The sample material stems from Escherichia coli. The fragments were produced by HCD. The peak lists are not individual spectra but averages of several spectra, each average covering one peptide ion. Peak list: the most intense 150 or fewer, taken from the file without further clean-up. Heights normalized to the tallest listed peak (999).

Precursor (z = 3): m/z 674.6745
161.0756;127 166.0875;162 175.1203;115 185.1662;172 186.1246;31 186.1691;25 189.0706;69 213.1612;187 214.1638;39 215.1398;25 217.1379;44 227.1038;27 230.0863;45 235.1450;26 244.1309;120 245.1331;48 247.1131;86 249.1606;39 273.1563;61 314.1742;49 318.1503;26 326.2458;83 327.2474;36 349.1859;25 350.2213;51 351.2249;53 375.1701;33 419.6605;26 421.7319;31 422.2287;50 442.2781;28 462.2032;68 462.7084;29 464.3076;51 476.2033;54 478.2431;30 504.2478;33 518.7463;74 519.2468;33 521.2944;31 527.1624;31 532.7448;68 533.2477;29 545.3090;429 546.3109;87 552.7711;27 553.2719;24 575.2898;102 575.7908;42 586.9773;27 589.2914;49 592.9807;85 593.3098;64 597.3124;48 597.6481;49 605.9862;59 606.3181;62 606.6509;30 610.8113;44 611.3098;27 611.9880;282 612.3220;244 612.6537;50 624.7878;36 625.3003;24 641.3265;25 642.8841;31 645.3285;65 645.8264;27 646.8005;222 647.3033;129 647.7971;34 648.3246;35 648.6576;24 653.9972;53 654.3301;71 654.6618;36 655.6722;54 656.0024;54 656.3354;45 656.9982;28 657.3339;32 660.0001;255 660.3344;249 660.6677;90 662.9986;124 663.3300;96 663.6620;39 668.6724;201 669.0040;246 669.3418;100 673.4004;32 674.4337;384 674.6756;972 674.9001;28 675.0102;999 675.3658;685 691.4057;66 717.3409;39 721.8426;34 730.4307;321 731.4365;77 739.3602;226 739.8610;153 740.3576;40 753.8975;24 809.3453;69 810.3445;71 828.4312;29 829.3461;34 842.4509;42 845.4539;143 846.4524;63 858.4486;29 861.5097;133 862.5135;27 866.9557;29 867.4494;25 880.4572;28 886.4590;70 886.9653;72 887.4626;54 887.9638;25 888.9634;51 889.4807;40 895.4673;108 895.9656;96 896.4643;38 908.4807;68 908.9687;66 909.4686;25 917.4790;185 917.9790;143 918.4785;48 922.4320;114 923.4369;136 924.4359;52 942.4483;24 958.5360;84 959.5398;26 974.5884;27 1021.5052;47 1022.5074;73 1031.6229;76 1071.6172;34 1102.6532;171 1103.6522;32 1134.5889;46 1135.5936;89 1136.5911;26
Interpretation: GMGPENTLILIDGKPVSSR with a potassium ion in place of a proton (+37.956 Da); the site is not settled [almost certain]
Source protein: Ferrienterobactin receptor (fepA, P05825); Location: 98-116; Species: Escherichia coli
Explained peaks:
* 675.0102 = precursor^3+ iso1
* 674.6756 = precursor^3+
* 545.3090 = y5
* 730.4307 = y7
* 611.9880 = y17^3+
* 669.0040 = precursor-H2O^3+ iso1
* 612.3220 = y17^3+ iso1
* 739.3602 = b14^2+
* 668.6724 = precursor-H2O^3+
* 917.4790 = y17^2+
* 166.0875 = y3-H2O^2+
* 739.8610 = b14^2+ iso1
* 845.4539 = y8
* 917.9790 = y17^2+ iso1
* 161.0756 = a2
* 175.1203 = y1
* 669.3418 = precursor-H2O^3+ iso2
* 546.3109 = y5 iso1
* 592.9807 = y16^3+
* 958.5360 = y9
* 731.4365 = y7 iso1
* 189.0706 = b2
* 908.4807 = y17-H2O^2+
* 691.4057 = y13-NH3^2+
* 908.9687 = y17-NH3^2+
* 593.3098 = y16^3+ iso1
* 846.4524 = y8 iso1
* 273.1563 = y5^2+
* 656.0024 = y18^3+ iso1
* 655.6722 = y18^3+
* 888.9634 = y16^2+
* 612.6537 = y17^3+ iso2
* 918.4785 = y17^2+ iso2
* 656.3354 = y18^3+ iso2
* 740.3576 = b14^2+ iso2
* 1071.6172 = y10
* 828.4312 = y8-NH3
* 880.4572 = y16-NH3^2+
* 959.5398 = y9 iso1
* 909.4686 = y17-NH3^2+ iso1
* 349.1859 = y3